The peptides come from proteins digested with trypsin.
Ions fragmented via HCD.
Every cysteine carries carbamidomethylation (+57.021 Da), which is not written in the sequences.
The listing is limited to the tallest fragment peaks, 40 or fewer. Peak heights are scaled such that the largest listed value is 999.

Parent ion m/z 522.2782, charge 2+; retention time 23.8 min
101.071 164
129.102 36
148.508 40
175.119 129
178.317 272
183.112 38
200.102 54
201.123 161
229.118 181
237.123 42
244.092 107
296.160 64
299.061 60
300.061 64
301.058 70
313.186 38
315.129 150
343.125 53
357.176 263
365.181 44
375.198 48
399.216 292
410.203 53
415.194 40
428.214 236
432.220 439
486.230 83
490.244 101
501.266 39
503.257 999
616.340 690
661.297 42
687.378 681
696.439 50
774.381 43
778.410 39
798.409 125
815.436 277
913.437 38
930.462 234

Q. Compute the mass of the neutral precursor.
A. Mass (neutral) 1042.542 Da, computed as (m/z − 1.00728) × 2.

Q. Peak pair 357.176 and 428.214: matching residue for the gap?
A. The gap amounts to 71.038; the matching residue is alanine (A) at residue mass 71.037.

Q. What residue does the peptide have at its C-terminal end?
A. Arginine, i.e. R.

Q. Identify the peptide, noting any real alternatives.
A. LDQAIAGAER - 99%

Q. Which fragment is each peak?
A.
| m/z | ion |
|---|---|
| 503.257 | y5 |
| 616.340 | y6 |
| 687.378 | y7 |
| 432.220 | y4 |
| 399.216 | y8-H2O++ |
| 815.436 | y8 |
| 357.176 | b3 |
| 428.214 | b4 |
| 930.462 | y9 |
| 229.118 | b2 |
| 101.071 | Q immonium |
| 201.123 | a2 |
| 315.129 | internal DQA |
| 175.119 | y1 |
| 798.409 | y8-NH3 |
| 244.092 | internal DQ |
| 486.230 | y5-NH3 |
| 200.102 | internal QA |
| 410.203 | b4-H2O |
| 375.198 | y3 |
| 415.194 | y4-NH3 |
| 913.437 | y9-NH3 |
| 313.186 | internal QAI |

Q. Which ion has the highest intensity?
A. At m/z 503.257: y5, corresponding to the last 5 residues (AGAER), charge 1+.

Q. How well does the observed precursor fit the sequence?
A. Expected m/z 522.2776; deviation +1.1 ppm.